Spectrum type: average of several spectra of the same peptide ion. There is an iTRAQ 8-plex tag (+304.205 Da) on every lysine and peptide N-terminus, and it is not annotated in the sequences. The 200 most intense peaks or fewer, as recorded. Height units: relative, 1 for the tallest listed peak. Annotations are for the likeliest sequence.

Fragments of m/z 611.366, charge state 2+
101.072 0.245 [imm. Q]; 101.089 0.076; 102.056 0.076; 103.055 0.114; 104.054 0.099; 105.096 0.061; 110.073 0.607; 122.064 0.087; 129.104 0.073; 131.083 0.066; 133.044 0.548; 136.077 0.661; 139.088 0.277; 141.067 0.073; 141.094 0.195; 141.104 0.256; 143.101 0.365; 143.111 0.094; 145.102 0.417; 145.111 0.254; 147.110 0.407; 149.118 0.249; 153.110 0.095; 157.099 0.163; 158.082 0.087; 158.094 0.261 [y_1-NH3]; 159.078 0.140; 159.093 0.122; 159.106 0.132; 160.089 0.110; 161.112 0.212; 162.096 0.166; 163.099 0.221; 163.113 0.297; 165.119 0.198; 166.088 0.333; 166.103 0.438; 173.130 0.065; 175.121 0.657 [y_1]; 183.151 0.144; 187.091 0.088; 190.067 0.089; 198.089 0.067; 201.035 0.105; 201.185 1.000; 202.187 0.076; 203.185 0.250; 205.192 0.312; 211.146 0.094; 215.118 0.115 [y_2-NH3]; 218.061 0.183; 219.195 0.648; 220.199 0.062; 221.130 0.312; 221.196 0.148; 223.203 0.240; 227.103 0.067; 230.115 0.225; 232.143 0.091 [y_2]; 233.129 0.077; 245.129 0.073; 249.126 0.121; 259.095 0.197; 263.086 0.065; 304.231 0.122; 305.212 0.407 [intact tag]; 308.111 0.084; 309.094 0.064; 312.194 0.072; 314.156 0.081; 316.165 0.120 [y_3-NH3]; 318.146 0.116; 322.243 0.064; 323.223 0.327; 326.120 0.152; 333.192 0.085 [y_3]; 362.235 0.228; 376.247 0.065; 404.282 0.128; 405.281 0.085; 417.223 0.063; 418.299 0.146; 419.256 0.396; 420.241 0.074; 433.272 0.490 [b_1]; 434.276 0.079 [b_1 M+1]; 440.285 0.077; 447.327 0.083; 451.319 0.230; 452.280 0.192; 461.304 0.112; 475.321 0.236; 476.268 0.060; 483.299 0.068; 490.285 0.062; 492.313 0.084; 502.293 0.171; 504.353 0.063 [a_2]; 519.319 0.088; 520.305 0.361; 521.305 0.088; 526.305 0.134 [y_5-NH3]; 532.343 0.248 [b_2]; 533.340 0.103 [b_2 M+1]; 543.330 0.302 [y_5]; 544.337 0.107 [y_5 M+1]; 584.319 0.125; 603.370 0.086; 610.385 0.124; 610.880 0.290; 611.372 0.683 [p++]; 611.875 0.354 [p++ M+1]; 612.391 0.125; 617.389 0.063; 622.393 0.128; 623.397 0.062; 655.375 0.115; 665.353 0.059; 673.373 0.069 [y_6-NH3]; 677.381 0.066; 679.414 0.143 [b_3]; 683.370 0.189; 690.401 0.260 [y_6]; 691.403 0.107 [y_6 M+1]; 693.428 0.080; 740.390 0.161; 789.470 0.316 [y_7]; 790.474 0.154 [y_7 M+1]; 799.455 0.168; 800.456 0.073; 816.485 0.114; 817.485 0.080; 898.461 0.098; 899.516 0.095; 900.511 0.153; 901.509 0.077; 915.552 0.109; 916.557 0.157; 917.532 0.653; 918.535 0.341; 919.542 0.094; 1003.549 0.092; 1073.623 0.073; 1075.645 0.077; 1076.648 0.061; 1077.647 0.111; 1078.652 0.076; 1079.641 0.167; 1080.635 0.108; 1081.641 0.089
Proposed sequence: QVFPLTGR
Confidence: strong
Modified residues: only the fixed ones
Molecular formula: C49[13C]7H92N15[15N]O14
Calculated monoisotopic mass: 1220.7184 Da
Organism: Escherichia coli
Order not fixed by the main ion series: P4-L5

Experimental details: Sample origin: Escherichia coli. Method used for fragmentation: HCD.